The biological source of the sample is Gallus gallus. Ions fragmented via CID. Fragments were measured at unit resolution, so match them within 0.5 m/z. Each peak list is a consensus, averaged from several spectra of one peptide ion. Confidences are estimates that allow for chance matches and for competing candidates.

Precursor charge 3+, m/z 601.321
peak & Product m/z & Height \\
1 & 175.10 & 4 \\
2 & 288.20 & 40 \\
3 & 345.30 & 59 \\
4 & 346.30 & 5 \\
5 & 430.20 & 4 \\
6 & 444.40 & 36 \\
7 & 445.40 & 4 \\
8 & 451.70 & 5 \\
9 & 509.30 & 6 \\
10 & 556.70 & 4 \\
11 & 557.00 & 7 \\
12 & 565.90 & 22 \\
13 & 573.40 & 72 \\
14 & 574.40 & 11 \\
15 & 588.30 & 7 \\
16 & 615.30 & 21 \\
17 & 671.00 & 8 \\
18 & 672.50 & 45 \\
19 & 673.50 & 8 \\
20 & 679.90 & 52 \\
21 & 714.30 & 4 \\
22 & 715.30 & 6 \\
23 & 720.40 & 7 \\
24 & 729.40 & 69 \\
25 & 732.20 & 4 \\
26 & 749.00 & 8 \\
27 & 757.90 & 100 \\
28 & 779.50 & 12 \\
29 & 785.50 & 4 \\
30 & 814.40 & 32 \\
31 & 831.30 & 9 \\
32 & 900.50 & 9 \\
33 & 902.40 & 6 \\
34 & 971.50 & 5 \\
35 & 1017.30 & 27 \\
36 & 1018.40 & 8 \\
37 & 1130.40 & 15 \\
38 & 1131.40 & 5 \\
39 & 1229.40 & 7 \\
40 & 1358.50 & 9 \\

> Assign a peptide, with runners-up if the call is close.
LMANSAGSVADLVEVGIR, probability 99%

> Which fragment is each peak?
175.10 [y1] | 288.20 [y2] | 345.30 [y3] | 430.20 [b4] | 444.40 [y4] | 445.40 [y4 isotope] | 451.70 [b10++] | 509.30 [b11++] | 557.00 [b12-H2O++] | 565.90 [b12++] | 573.40 [y5] | 574.40 [y5 isotope] | 588.30 [b6] | 615.30 [b13++] | 671.00 [b14-H2O++] | 672.50 [y6] | 673.50 [y6 isotope] | 679.90 [b14++] | 714.30 [b8-H2O] | 715.30 [b8-NH3] | 720.40 [b15-H2O++] | 729.40 [b15++] | 732.20 [b8] | 749.00 [b16-H2O++] | 757.90 [b16++] | 779.50 [y16++] | 785.50 [y7] | 814.40 [b17++] | 831.30 [b9] | 900.50 [y8] | 902.40 [b10] | 971.50 [y9] | 1017.30 [b11] | 1018.40 [b11 isotope] | 1130.40 [b12] | 1131.40 [b12 isotope] | 1229.40 [b13] | 1358.50 [b14]